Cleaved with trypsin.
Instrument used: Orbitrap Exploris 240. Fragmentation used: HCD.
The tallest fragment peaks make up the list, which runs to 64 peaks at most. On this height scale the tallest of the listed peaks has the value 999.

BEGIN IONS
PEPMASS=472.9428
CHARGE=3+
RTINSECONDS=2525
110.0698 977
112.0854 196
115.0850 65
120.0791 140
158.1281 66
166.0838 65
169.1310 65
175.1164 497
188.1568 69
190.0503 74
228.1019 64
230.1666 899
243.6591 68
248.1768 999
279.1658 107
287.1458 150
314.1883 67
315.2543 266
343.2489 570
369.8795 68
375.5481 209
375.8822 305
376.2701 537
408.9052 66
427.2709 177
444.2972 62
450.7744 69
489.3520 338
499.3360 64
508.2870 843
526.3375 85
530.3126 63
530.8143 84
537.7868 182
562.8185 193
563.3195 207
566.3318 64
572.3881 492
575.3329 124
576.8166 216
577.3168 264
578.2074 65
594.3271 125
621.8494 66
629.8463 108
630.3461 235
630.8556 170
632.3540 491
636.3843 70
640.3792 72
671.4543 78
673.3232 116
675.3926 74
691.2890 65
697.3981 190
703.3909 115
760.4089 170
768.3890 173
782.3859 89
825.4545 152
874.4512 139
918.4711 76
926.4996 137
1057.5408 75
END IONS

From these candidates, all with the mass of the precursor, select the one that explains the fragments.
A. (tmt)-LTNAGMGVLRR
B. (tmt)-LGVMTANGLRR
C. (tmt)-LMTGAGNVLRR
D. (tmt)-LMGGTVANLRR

C, (tmt)-LMTGAGNVLRR.

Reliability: very strong, 99%
Assigned peaks: 112.0854 immonium R-NH3, 175.1164 y1, 230.1666 intact tag, 314.1883 y2-NH3, 315.2543 a1, 343.2489 b1, 427.2709 y3-NH3, 444.2972 y3, 526.3375 y4-NH3, 537.7868 y10(2+), 575.3329 b3, 621.8494 b10(2+), 632.3540 b4, 640.3792 y5-NH3, 675.3926 a5, 697.3981 y6-NH3, 703.3909 b5, 760.4089 b6, 825.4545 y8-NH3, 874.4512 b7, 926.4996 y9-NH3, 1057.5408 y10-NH3